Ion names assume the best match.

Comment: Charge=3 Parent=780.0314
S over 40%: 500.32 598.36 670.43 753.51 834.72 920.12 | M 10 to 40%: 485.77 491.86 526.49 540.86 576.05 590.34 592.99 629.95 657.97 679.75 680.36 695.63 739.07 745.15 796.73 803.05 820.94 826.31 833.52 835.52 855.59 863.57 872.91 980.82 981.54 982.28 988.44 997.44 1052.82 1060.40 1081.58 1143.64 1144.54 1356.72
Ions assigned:
500.32  y5
670.43  y7 +GI
833.52  y8 +Y
1143.64  y10 +YF
1356.72  y12 +NV
590.34  b5
491.86  b9^2
598.36  b11^2 +NV
679.75  b12^2 +Y
753.51  b13^2 +F
834.72  b14^2 +Y
863.57  b15^2 +G
576.05  b15^3
920.12  b16^2 +I
1144.54  y10+i
Interpretation: DSHH[Oxidation]PASSFNVYFYGIPQGAK
Assignment confidence: doubtful
Other contenders: DSH[Oxidation]HPASSFNVYFYGIPQGAK (doubtful); DSHHP[Oxidation]ASSFNVYFYGIPQGAK (doubtful)
The site of the modification is ambiguous.
Neutral mass: 2337.072 Da

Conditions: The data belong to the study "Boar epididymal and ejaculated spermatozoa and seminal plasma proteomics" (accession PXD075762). Organism of origin: Sus scrofa domesticus. Experimental condition: strain: Pietrain; material: ejaculated spermatozoa; health: mature fertile; fraction: gel band 16; extract: SDS extraction, SDS-PAGE in-gel tryptic digest. The enzyme used for digestion was trypsin. Fragment spectra were generated by CID and measured on LTQ Orbitrap Velos. Expect fragment mass errors of up to 0.5 m/z.